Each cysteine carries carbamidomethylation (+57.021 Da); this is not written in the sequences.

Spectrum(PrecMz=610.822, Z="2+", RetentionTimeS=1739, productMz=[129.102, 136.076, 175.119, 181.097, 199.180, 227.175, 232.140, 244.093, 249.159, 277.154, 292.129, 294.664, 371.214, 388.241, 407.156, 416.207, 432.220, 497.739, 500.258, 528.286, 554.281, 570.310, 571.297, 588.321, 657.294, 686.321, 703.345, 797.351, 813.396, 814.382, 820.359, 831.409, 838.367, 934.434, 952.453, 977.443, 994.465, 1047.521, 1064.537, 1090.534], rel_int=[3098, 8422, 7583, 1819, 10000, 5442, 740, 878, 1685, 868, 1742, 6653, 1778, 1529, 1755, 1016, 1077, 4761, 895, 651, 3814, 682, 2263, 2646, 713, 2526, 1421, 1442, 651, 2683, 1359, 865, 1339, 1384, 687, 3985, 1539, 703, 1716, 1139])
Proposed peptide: ILYQDAEGRR
How sure: 99%
Modified residues: none
Share of listed intensity explained: 83%
Backbone bonds with an ion: 7 of 9
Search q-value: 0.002
Protein's organism: Treponema denticola
Order not fixed by the main ion series: A6-E7, G8-R9
Fragment matches: 136.076 Imm-Y, 175.119 y1, 199.180 a2, 227.175 b2, 244.093 int. QD, 249.159 int. LY-CO, 277.154 int. LY, 292.129 int. YQ, 294.664 y5²⁺, 371.214 y3-NH3, 388.241 y3, 407.156 int. YQD, 416.207 y7²⁺, 497.739 y8²⁺, 500.258 y4-NH3, 554.281 y9²⁺, 570.310 y5-H2O, 571.297 y5-NH3, 588.321 y5, 686.321 y6-NH3, 703.345 y6, 813.396 y7-H2O, 814.382 y7-NH3, 831.409 y7, 977.443 y8-NH3, 994.465 y8, 1090.534 y9-NH3

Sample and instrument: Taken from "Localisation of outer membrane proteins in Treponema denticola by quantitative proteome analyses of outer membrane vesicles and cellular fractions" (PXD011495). Sample source (organism): Treponema denticola ATCC 35405. The protein sample was treated with trypsin for digestion. Analysis was carried out on Q Exactive.